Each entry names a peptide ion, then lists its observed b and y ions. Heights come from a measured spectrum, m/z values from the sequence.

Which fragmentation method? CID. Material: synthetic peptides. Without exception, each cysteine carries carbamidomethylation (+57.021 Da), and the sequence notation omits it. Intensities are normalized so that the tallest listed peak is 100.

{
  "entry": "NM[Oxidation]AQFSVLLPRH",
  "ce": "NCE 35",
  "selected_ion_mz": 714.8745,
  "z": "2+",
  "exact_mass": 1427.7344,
  "MZ": [262.086, 312.178, 333.123, 409.231, 411.253, 461.181, 522.315, 584.335, 608.250, 635.399, 637.340, 657.853, 695.282, 734.467, 794.350, 821.499, 907.434, 968.568, 1020.518, 1096.626, 1117.571, 1167.663, 1273.672, 1314.699],
  "y": [10, 3, 4, 100, 3, 9, 60, 25, 12, 43, 8, 14, 12, 12, 6, 20, 14, 29, 30, 11, 1, 18, 8, 1],
  "assignment": ["b2", "y2", "b3", "y3", "y7++", "b4", "y4", "y10++", "b5", "y5", "b11++", "y11++", "b6", "y6", "b7", "y7", "b8", "y8", "b9", "y9", "b10", "y10", "b11", "y11"]
}

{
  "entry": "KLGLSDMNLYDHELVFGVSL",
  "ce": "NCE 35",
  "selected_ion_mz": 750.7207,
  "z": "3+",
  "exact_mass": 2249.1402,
  "MZ": [219.134, 242.186, 250.166, 299.208, 318.202, 373.199, 375.224, 412.292, 430.221, 486.763, 499.324, 522.292, 558.290, 568.294, 614.351, 621.361, 694.337, 696.364, 734.445, 745.391, 753.385, 758.859, 815.401, 818.906, 859.434, 863.487, 864.935, 876.419, 938.469, 966.980, 972.518, 976.477, 1000.546, 1004.988, 1060.030, 1061.530, 1115.573, 1135.582, 1250.609, 1278.636, 1387.667, 1391.721, 1636.804, 1838.863],
  "y": [12, 1, 1, 1, 1, 2, 4, 1, 1, 1, 1, 19, 1, 1, 3, 6, 10, 2, 2, 1, 1, 1, 17, 1, 1, 2, 100, 3, 77, 85, 2, 2, 1, 4, 23, 6, 1, 1, 1, 1, 1, 1, 1, 1],
  "assignment": ["y2", "b2", "b5++", "b3", "y3", "b7++", "y4", "b4", "b8++", "b9++", "b5", "y5", "y10++", "b10++", "b6", "y6", "b12++", "y12++", "y7", "b7", "y13++", "b13++", "b14++", "y14++", "b8", "y8", "b15++", "y15++", "b16++", "b17++", "b9", "y17++", "y9", "y18++", "b19++", "y19++", "y10", "b10", "b11", "y11", "b12", "y12", "y14", "y16"]
}

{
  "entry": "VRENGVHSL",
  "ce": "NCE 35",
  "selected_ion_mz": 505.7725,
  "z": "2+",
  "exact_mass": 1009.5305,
  "MZ": [219.134, 256.177, 356.193, 378.188, 385.219, 396.709, 440.225, 455.261, 456.238, 499.262, 512.283, 556.284, 626.326, 655.352, 755.368, 792.411, 879.443],
  "y": [6, 1, 17, 1, 2, 100, 98, 2, 2, 4, 1, 3, 1, 56, 2, 16, 1],
  "assignment": ["y2", "b2", "y3", "y7++", "b3", "b7++", "b8++", "y4", "y8++", "b4", "y5", "b5", "y6", "b6", "y7", "b7", "b8"]
}

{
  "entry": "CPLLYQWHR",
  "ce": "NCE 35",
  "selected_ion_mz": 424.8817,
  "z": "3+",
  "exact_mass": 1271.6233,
  "MZ": [175.119, 249.632, 258.091, 312.178, 313.662, 371.175, 395.193, 451.735, 484.259, 498.257, 508.277, 556.804, 626.316, 647.322, 775.381, 789.379, 902.463, 961.460],
  "y": [30, 14, 4, 31, 11, 22, 71, 49, 25, 78, 100, 39, 16, 66, 6, 7, 1, 1],
  "assignment": ["y1", "y3++", "b2", "y2", "y4++", "b3", "y5++", "y6++", "b4", "y3", "y7++", "y8++", "y4", "b5", "b6", "y5", "y6", "b7"]
}